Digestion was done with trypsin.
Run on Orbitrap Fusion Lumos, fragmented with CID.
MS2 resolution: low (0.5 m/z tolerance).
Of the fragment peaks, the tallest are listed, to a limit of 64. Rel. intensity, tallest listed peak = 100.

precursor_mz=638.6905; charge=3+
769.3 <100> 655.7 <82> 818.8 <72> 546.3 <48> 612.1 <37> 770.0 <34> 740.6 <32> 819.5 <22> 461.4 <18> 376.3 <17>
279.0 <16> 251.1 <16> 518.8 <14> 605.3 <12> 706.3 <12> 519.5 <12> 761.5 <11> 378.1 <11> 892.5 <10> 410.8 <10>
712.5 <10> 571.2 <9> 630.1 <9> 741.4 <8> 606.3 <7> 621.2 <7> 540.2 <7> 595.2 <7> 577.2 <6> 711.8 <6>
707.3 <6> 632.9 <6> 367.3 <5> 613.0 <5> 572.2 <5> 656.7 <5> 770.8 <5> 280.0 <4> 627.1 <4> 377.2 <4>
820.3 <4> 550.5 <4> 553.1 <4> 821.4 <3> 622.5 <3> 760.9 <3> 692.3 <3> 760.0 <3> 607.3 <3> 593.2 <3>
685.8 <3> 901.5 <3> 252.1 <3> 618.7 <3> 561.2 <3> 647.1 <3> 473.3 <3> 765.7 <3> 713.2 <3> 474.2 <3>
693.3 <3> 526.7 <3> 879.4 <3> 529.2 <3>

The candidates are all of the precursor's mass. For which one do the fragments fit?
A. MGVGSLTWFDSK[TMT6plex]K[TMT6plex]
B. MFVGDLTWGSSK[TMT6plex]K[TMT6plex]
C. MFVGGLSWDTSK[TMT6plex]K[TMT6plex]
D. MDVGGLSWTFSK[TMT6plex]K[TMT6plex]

C = MFVGGLSWDTSK[TMT6plex]K[TMT6plex]. In terms of matched b and y ions, the counts are 7 for A, 12 for B, 18 for C and 6 for D.

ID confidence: very high, 99%
Annotation:
m/z 251.1: a2
m/z 279.0: b2
m/z 376.3: y1
m/z 377.2: y1 13C
m/z 378.1: b3
m/z 410.8: y3(2+)
m/z 461.4: y4(2+)
m/z 518.8: y5(2+)
m/z 546.3: y11(3+)
m/z 605.3: b6
m/z 612.1: y6(2+)
m/z 655.7: y7(2+)
m/z 692.3: b7
m/z 711.8: y8(2+)
m/z 740.6: y9(2+)
m/z 769.3: y10(2+)
m/z 770.0: b12(2+)
m/z 818.8: y11(2+)
m/z 892.5: y12(2+)